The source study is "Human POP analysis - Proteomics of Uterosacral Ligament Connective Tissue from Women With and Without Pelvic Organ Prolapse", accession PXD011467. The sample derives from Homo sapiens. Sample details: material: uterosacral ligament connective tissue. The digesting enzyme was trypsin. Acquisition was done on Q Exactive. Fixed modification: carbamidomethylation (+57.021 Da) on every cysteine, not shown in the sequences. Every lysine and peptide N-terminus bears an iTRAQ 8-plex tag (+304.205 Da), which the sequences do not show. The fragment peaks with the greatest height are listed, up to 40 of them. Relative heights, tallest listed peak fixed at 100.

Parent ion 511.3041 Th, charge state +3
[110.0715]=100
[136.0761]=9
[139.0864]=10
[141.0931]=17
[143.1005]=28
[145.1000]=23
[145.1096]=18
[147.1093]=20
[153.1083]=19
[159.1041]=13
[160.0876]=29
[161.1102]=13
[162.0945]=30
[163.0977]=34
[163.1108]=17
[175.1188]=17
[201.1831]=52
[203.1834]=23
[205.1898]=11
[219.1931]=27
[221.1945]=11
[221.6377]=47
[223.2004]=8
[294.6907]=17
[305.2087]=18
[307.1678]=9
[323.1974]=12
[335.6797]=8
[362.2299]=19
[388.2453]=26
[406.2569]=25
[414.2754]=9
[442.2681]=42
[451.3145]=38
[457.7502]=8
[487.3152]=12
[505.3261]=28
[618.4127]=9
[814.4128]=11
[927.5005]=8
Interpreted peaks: immonium H 110.0715, y2²⁺ 294.6907, whole tag 305.2087, y3²⁺ 323.1974, b1 406.2569, y1 451.3145, y6²⁺ 457.7502, b2-H2O 487.3152, b2 505.3261, b3 618.4127
Assignment: TVIGPDGHK - 99%
PTMs: only the fixed ones
Theoretical neutral mass: 1530.8980 Da
Bond coverage: 6 of 8
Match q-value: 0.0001
Source protein: Fibrinogen alpha chain (FGA, P02671)
Protein positions: 468-476
Protein's organism: Homo sapiens
Observed mass: 1530.890 Da